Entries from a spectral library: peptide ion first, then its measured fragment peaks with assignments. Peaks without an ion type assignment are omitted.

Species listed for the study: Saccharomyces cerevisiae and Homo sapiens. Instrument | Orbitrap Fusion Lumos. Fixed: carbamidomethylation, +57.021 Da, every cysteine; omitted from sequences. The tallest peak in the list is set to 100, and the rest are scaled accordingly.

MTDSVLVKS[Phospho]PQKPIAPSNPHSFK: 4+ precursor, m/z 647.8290
183.149	23	internal PI-CO
205.101	36	a2
211.145	20	internal PI
233.096	31	b2
282.181	24	internal PIA
284.125	11	internal DSV-H2O
302.136	16	internal DSV
304.115	14	internal TDS
308.167	13	y5++
381.215	17	y3
417.145	19	b4-H2O
435.156	11	b4
457.231	46	y8++
492.748	10	y9++
516.210	15	b5-H2O
518.273	11	y4
597.819	48	y11++
614.984	12	y16+++
615.325	65	y5
643.329	10	p-H2O++++
643.582	10	p-H2O++++ isotope
661.862	13	y12++
685.697	12	y18+++
729.367	16	y6
774.420	28	y14++
786.076	27	y21+++
808.926	11	y15-H3PO4++
816.398	25	y7
819.757	13	y22+++
913.454	100	y8
921.974	11	y16++
971.500	17	y17++
984.493	41	y9
1028.044	14	y18++
1194.628	62	y11
Confidence in the match: very high, 99%

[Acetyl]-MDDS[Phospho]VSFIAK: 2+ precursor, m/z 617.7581
120.080	13	imm(F)
129.102	21	y1-H2O
130.086	11	y1-NH3
146.063	97	a1
147.112	34	y1
174.058	75	b1
200.139	10	y2-H2O
201.123	9	y2-NH3
203.065	10	internal DD-CO
218.149	85	y2
231.060	13	internal DD
235.107	6	internal SF
289.085	17	b2
331.233	33	y3
348.189	6	internal SFI
367.215	42	y7-H3PO4++
398.058	7	internal DDS[Phospho]
424.728	14	y8-H3PO4++
473.132	39	b4-H3PO4
478.301	30	y4
482.241	14	y9-H3PO4++
565.333	100	y5
572.201	32	b5-H3PO4
659.235	6	b6-H3PO4
664.401	22	y6
733.421	38	y7-H3PO4
739.198	8	b6-H2O
831.400	19	y7
848.448	43	y8-H3PO4
963.476	69	y9-H3PO4
1043.436	13	y9-H2O
1061.451	28	y9
Confidence in the match: very high, 99%

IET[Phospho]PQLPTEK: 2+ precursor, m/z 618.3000
129.102	14	y1-H2O
130.086	7	y1-NH3
147.112	11	y1
215.138	33	a2
226.118	4	internal PQ
243.133	31	b2
311.061	6	internal ET[Phospho]
326.170	22	b3-H3PO4
339.202	6	internal PQL
377.201	5	y3
406.728	29	y7++
424.147	19	b3
448.247	83	y8-H3PO4++
456.244	11	y4-H2O
474.255	74	y4
512.766	8	y9-H3PO4++
551.280	9	b5-H3PO4
569.312	13	p-H3PO4++
569.806	14	p-H3PO4++ isotope
587.339	27	y5
649.256	5	b5
664.366	14	b6-H3PO4
698.370	5	y6-NH3
715.396	14	y6
795.423	4	y7-NH3
812.449	100	y7
895.486	55	y8-H3PO4
975.451	7	y8-H2O
993.465	7	y8
1024.527	15	y9-H3PO4
1104.495	5	y9-H2O
1122.503	8	y9
Confidence in the match: very high, 99%

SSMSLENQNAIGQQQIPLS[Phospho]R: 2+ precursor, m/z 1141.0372
175.118	9	y1
375.132	6	b4-H2O
454.276	100	y4-H3PO4
552.254	53	y4
567.361	10	y5-H3PO4
665.336	11	y5
695.420	8	y6-H3PO4
1008.556	51	y9-H3PO4
1045.432	7	b10-NH3
1062.454	14	b10
1106.528	13	y9
1121.640	17	y10-H3PO4
1157.521	6	b11-H2O
1158.514	6	b11-NH3
1175.529	5	b11
1176.530	6	b11 isotope
1192.673	14	y11-H3PO4
1306.714	14	y12-H3PO4
1434.781	6	y13-H3PO4
1548.818	19	y14-H3PO4
1549.797	8	y14-H3PO4 isotope
1677.852	11	y15-H3PO4
1712.794	6	b16-NH3
1729.816	6	b16
Confidence in the match: very high, 99%